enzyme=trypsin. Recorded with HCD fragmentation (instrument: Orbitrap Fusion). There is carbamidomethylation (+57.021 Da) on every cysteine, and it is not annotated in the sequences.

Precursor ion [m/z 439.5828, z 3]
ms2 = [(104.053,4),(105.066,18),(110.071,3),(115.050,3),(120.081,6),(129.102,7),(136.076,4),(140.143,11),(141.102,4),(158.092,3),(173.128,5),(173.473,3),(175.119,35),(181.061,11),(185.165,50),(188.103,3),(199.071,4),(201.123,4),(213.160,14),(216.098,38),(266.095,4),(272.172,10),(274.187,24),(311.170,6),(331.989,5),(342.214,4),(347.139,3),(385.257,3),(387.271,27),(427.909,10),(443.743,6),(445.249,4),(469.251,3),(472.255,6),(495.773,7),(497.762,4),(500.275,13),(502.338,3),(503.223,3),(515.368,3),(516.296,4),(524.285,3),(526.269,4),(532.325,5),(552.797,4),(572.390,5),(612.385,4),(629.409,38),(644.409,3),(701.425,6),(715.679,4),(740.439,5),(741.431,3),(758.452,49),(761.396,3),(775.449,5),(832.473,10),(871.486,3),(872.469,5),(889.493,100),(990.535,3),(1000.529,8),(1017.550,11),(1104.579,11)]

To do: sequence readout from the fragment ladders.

The 3+ precursor ion, m/z 439.5828, has neutral mass 1315.727 Da.

y series, C-terminal end first, starting from the mass of water plus a proton (19.018):
y1 175.119: +156.101 = R
y2 274.187: +99.068 = V
y3 387.271: +113.084 = L/I
y 629.409: +242.138 = possibly E + L/I, or K + N
y 758.452: +129.043 = E
y 889.493: +131.041 = M
y 1017.550: +128.057 = Q
y 1104.579: +87.029 = S
MH+ - last y ion: 212.15 = possibly L/I + V

Sequence with mass gaps: [212.15]SQME[242.138]LVR. L stands for leucine or isoleucine, which have the same mass.

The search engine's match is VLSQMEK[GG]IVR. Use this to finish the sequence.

212.15 = VL (calculated 212.152)
242.138 = K[GG] (calculated 242.138)
The whole peptide comes to 1315.728 Da, against 1315.727 measured.

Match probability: 99%
Annotated peaks: M immonium = 104.053 | y1-17 = 158.092 | int. LS-28 = 173.128 | y1 = 175.119 | a2 = 185.165 | int. SQ-28 = 188.103 | int. LS = 201.123 | b2 = 213.160 | int. SQ = 216.098 | y2 = 274.187 | int. SQM = 347.139 | y3 = 387.271 | y6(2+) = 445.249 | y7-18(2+) = 500.275 | y8(2+) = 552.797 | y4-17 = 612.385 | y4 = 629.409 | y5-18 = 740.439 | y5-17 = 741.431 | y5 = 758.452 | y6-18 = 871.486 | y6-17 = 872.469 | y6 = 889.493 | y7-17 = 1000.529 | y7 = 1017.550 | y8 = 1104.579